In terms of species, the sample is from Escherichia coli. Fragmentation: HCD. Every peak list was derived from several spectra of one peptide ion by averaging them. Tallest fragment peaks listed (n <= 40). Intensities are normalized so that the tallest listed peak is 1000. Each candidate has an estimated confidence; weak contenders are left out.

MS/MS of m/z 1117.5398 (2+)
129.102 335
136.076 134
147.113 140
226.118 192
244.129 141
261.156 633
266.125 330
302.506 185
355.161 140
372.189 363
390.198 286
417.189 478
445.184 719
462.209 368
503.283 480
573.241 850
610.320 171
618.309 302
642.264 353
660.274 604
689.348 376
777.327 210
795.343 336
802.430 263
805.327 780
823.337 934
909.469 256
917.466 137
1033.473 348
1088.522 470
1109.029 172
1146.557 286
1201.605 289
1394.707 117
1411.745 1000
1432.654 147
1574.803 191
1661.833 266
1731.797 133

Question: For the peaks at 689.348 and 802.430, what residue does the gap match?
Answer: The separation is 113.082, consistent with leucine or isoleucine (L/I) at residue mass 113.084.

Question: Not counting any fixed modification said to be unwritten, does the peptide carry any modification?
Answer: None.

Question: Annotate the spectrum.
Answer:
y1 +K: 147.11
y2 +N: 261.16
y3 +E: 390.20
y4 +I: 503.28
y5 +D: 618.31
y6 +A: 689.35
y7 +I: 802.43
y8 +D: 917.47
y10 +GN: 1088.52
y11 +L: 1201.61
y13 +PI: 1411.75
y14 +Y: 1574.80
y15 +S: 1661.83
b4: 445.18
b5 +Q: 573.24
b6 +S: 660.27
b7 +Y: 823.34
b9 +PI: 1033.47
b10 +L: 1146.56
b13 +GND: 1432.65
b16 +IAD: 1731.80
y1-H2O: 129.10
y2-NH3: 244.13
y3-H2O: 372.19
y13-NH3: 1394.71
b6-H2O: 642.26
b7-H2O: 805.33
a4: 417.19
a7: 795.34
p-NH3^2: 1109.03
int HQ: 266.13
int PILGND: 610.32
immonium Y: 136.08

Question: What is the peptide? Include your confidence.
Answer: SGYHQSYPILGNDIADIENK
Confidence: confident, 99%